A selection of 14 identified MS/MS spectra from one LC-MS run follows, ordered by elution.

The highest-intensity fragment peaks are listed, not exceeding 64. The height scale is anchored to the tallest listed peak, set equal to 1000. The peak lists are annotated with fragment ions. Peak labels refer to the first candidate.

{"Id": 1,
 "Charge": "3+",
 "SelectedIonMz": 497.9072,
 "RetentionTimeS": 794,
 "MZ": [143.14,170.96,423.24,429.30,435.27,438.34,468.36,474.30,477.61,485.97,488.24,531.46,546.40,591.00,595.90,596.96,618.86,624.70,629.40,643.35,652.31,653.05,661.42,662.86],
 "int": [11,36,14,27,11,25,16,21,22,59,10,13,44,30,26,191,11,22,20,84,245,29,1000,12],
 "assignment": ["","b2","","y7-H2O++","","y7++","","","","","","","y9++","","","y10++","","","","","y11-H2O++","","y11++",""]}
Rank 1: AVETTDTTHM[+15.9949]TLR 0.90
Protein match: Clostridial hydrophobic W (FXB42_07820, A0A5D0WNU2)
Neutral mass: 1490.700 Da
Order taken from the database: A1-V2, T5-D6, T7-R13

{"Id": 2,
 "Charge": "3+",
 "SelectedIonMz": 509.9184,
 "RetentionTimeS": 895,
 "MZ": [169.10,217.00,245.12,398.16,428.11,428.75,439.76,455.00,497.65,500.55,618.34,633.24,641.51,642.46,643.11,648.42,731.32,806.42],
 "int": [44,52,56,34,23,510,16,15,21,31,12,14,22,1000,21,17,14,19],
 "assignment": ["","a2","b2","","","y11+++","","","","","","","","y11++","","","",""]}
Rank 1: LMPSNQC[+57.0215]HVTNVK 0.90
Protein match: Propanediol dehydratase large subunit (pduC, A0A1F2PG46)
Neutral mass: 1526.733 Da
Order taken from the database: L1-M2, P3-K13

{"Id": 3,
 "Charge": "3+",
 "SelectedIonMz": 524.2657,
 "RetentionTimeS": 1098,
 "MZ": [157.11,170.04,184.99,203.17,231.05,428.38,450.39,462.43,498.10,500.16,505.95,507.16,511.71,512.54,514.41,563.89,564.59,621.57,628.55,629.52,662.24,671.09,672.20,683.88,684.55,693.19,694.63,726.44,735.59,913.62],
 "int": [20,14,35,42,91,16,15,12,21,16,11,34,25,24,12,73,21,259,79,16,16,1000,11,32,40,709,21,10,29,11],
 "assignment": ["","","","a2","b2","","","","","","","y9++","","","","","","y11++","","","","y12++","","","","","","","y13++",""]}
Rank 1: TEVDLNGEREPGVR 0.99
Protein match: Trifunctional nucleotide phosphoesterase protein YfkN (yfkN, A0A136WB94)
Neutral mass: 1569.775 Da
Order taken from the database: D4-L5, N6-R14

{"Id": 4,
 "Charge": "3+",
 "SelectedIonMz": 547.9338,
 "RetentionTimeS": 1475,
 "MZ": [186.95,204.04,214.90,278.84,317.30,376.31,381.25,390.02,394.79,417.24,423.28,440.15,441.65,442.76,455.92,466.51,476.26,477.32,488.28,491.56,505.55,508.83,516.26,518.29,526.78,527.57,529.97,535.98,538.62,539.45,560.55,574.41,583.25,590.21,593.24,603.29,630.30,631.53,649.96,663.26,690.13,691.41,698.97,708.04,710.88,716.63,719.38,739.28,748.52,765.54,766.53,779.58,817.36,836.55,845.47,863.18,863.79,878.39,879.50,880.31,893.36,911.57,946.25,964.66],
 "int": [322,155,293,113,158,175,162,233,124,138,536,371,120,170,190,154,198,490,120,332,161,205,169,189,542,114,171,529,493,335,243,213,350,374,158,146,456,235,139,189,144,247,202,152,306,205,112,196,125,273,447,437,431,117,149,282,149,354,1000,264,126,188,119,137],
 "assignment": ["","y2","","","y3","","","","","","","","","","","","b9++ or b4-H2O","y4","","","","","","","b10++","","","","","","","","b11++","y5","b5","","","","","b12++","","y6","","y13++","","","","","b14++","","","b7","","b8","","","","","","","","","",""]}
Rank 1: NLHEVGEGDTLC[+57.0215]LGK 0.99
Protein match: FprA family A-type flavoprotein (fprA, A0A1F2PGH9)
Neutral mass: 1640.780 Da
Order taken from the database: N1-L2, H3-V5, G6-E7

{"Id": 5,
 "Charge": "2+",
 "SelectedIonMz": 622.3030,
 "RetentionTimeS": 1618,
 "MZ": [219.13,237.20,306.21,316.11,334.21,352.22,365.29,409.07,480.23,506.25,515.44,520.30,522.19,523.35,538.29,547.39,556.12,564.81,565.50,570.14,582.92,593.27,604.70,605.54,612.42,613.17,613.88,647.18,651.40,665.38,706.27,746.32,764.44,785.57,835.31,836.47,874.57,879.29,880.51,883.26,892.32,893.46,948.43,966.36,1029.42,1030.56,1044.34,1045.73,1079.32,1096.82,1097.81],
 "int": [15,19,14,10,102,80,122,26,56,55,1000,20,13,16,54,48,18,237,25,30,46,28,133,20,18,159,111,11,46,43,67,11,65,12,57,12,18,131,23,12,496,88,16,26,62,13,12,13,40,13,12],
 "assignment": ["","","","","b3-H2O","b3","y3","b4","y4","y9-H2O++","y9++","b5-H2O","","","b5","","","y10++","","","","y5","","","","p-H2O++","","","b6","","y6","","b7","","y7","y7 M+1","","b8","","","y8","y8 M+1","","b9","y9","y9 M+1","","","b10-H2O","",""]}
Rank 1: DVHGELLDSMK 0.99
Protein match: D-hydantoinase (hyuA, A0A136WDC0)
Neutral mass: 1242.591 Da
Order taken from the database: M10-K11

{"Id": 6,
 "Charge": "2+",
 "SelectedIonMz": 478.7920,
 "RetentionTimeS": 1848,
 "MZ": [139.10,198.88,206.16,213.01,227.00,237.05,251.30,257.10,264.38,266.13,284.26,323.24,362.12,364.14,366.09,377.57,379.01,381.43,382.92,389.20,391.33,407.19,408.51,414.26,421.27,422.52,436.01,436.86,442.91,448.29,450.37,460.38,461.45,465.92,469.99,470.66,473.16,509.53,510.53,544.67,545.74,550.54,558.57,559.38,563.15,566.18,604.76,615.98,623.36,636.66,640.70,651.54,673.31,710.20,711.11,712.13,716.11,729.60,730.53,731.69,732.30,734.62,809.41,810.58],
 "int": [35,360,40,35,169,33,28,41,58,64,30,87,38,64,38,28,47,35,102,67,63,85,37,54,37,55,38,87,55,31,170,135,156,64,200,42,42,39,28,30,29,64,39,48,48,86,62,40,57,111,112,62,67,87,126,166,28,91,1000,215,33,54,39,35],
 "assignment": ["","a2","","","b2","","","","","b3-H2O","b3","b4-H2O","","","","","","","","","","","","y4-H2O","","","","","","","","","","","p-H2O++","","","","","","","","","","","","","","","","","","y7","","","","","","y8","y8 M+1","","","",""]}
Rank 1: LLGGAIDGLK 0.99
Protein match: 6,7-dimethyl-8-ribityllumazine synthase (ribH, A0A1F2PIK7)
Neutral mass: 955.569 Da
Order taken from the database: G4-K10

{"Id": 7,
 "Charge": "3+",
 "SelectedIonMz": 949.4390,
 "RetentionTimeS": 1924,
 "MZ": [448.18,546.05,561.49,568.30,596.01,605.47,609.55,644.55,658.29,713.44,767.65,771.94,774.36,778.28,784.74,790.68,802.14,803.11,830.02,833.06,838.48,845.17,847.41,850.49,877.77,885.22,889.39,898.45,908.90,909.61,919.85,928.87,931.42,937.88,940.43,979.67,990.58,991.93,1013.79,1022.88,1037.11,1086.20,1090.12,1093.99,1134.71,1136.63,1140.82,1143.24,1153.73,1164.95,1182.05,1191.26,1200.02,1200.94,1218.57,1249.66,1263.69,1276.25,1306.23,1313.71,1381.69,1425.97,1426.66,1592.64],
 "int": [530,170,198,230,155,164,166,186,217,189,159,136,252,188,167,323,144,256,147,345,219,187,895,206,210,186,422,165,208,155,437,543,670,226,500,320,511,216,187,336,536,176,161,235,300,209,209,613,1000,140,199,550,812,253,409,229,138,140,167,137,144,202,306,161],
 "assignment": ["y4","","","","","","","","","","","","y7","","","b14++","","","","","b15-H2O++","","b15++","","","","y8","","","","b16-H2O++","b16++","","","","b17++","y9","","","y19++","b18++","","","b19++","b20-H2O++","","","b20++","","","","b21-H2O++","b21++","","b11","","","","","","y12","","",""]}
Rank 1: M[+15.9949]RLEQESGGTLSC[+57.0215]DIYTDNVLGSER 0.99
Protein match: 2,3-diketo-L-gulonate-binding periplasmic protein YiaO (yiaO_1, A0A136WHI4)
Neutral mass: 2845.295 Da
Order taken from the database: M1-E6, S7-L11, S12-C13, G22-R25

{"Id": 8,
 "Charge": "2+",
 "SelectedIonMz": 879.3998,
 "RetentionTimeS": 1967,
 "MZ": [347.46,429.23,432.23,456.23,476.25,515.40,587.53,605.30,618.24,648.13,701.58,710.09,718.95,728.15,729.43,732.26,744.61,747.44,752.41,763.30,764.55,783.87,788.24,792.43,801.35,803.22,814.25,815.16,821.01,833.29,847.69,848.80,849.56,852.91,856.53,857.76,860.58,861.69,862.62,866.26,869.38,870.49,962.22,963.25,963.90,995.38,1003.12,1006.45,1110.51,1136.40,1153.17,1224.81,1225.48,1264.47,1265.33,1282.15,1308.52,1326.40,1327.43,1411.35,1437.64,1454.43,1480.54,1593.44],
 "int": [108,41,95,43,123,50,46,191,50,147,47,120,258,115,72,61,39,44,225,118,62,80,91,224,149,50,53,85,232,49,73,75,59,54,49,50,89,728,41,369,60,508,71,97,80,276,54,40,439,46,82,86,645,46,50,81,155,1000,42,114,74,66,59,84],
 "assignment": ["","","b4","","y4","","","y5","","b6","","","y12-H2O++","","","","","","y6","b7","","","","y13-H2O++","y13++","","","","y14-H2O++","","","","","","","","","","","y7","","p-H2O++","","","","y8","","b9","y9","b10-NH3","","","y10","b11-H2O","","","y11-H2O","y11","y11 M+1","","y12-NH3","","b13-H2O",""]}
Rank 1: VGFQTDDENFEESLK 0.99
Protein match: Alanine racemase (alr, A0A136WFE8)
Neutral mass: 1756.785 Da
Order taken from the database: V1-G2, F3-Q4, E12-K15

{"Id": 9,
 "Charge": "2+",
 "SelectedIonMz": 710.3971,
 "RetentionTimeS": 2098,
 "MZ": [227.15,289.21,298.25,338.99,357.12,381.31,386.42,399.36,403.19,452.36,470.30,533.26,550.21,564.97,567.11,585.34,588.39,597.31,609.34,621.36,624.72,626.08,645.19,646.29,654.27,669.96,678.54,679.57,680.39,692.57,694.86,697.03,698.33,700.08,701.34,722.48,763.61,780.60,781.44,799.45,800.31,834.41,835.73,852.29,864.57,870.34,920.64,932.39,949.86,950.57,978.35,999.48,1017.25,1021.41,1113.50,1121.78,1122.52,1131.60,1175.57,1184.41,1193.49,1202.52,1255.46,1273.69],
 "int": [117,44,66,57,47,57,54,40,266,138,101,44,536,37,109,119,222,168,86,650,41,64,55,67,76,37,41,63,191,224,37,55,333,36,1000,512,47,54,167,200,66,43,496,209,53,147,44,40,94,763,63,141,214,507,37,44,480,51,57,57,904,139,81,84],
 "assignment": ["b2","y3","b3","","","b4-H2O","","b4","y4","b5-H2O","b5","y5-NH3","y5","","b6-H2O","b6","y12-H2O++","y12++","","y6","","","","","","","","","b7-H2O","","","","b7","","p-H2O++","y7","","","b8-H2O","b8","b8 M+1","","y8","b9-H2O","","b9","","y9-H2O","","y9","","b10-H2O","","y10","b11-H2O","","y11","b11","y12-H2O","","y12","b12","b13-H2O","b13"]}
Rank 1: LIATADLTAFNAAK 0.99
Protein match: Clostridial hydrophobic W (FXB42_07875, A0A5D0WPG9)
Neutral mass: 1418.780 Da
Order taken from the database: none

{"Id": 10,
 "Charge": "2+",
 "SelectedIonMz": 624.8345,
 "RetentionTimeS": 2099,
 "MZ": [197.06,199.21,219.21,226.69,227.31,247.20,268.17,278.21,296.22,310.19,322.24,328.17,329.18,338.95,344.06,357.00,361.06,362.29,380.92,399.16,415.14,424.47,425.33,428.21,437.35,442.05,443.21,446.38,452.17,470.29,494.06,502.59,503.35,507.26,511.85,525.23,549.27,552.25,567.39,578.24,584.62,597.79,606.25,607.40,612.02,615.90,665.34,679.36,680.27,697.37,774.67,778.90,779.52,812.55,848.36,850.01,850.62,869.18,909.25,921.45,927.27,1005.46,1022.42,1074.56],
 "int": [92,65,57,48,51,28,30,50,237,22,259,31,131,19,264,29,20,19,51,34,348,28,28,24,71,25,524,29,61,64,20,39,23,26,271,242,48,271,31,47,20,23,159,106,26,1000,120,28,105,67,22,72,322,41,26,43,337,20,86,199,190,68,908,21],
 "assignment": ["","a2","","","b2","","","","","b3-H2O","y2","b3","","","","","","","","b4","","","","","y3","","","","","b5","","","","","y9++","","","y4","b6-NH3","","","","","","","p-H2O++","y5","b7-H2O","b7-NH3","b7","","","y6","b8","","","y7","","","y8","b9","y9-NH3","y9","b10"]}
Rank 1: LITAANLDDFR 0.99
Protein match: Pyruvate kinase (pyk, A0A5D0WHD3)
Neutral mass: 1247.654 Da
Order taken from the database: none

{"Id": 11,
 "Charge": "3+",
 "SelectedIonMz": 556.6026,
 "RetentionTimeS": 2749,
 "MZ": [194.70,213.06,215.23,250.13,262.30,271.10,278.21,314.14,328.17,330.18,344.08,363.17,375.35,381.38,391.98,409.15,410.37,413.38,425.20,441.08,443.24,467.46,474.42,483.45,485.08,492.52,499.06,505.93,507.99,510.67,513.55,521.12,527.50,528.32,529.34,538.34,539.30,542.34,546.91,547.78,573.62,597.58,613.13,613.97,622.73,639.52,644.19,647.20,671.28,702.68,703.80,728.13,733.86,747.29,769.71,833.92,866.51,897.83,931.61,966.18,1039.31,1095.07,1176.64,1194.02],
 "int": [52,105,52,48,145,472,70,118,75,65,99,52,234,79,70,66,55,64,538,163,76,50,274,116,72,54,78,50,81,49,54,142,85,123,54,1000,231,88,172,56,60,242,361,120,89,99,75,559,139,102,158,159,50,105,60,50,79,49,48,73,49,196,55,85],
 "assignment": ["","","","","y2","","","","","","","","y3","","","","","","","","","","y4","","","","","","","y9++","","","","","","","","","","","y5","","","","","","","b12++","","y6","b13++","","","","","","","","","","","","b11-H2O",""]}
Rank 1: VGDVYDDMAEVVLSR 0.90
Neutral mass: 1666.786 Da
Order taken from the database: V1-D6, D7-A9, S14-R15

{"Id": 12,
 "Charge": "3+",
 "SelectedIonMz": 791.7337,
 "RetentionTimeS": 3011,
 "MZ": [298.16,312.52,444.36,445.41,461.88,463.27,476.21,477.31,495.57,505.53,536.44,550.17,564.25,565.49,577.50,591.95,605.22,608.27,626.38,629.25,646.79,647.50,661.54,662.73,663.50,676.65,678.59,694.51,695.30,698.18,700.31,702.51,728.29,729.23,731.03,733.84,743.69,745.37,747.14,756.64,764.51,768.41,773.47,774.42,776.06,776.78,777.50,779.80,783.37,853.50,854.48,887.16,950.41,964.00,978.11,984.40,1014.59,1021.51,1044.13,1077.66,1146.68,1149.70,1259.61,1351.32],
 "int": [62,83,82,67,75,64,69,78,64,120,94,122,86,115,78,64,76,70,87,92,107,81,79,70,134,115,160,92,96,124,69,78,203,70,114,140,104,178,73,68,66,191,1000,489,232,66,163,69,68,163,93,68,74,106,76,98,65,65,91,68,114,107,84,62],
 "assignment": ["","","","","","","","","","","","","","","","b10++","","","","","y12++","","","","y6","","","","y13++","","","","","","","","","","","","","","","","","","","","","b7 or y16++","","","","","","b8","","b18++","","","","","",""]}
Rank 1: YYIEVANMPTTNEALAFIQGK 0.90
Protein match: Glutamate dehydrogenase (gdh, A0A136WBS5)
Neutral mass: 2372.179 Da
Order taken from the database: Y1-M8, T11-L15, A16-I18, Q19-K21

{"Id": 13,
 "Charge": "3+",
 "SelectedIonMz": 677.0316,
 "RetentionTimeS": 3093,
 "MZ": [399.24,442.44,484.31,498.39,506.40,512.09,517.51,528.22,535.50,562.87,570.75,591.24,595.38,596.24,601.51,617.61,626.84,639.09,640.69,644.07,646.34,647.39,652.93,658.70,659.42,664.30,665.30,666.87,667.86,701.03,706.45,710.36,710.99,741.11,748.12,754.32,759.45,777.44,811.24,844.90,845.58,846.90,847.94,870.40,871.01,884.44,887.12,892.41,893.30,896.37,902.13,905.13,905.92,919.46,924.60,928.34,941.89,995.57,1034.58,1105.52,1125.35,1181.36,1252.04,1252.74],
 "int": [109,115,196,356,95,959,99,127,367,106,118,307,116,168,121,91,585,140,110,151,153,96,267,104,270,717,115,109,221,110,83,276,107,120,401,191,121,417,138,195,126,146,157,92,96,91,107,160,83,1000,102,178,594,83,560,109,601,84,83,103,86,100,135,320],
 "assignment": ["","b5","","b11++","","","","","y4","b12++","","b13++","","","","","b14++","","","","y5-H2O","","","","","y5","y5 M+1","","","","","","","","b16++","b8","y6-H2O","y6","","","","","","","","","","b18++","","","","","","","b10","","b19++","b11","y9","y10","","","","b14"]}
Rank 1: IGIASQALGIAEGAIEEC[+57.0215]VK 0.99
Protein match: Acyl-CoA dehydrogenase (acdA_2, A0A136WB49)
Neutral mass: 2028.073 Da
Order taken from the database: I1-S5, Q6-L8, G9-I10, E17-C18

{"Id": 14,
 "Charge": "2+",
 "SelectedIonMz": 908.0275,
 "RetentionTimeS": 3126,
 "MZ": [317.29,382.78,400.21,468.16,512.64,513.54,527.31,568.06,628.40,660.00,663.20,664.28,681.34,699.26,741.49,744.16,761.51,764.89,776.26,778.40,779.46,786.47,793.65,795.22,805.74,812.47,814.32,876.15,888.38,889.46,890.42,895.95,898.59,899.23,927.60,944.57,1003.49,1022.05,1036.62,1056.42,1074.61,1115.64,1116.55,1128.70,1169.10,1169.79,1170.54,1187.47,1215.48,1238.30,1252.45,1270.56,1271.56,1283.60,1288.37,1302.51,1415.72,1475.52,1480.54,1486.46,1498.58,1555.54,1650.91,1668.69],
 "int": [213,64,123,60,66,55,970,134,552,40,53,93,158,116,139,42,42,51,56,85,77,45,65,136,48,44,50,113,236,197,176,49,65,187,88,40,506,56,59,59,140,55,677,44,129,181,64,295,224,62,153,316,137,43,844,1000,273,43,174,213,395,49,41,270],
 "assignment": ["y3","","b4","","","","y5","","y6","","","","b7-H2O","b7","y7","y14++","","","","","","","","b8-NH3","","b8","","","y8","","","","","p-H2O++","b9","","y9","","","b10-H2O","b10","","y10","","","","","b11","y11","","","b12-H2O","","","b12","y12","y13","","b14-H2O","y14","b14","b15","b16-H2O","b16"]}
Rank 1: QSLAISVIDM[+15.9949]ITPIGIK 0.90
Protein match: ABC transporter substrate-binding protein (FXB42_09930, A0A5D0WKR7)
Neutral mass: 1814.040 Da
Order taken from the database: Q1-L3, P13-I14

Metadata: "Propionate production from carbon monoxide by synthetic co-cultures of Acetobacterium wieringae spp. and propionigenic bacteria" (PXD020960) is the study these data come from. Organisms in this study: Acetobacterium wieringae and Anaerotignum neopropionicum DSM 3847. Cell pellets lysed in SDS buffer with sonication; 60 µg protein run shortly on SDS-PAGE, lane cut into four slices, reduced, alkylated, in-gel trypsin digested, C18 cleanup; nanoLC C18 reversed phase, LTQ-Orbitrap XL positive mode, data-dependent CID MS/MS, label-free quantitation. Recorded for this sample: strain: Acetobacterium wieringae strain JM + Anaerotignum neopropionicum DSM 3847; material: cell pellet; treatment: carbon monoxide with 20 mM acetate; medium: basal medium with 1 mM formate, 0.1 g/L yeast extract, 20 mM acetate, CO/N2/CO2 (50:30:20) headspace; time: day 15; extract: SDS lysate, in-gel trypsin digest; fraction: gel slice 2. Digestion protease: trypsin. The spectra were recorded with CID fragmentation. Low-resolution MS/MS; allow 0.5 m/z on fragment masses.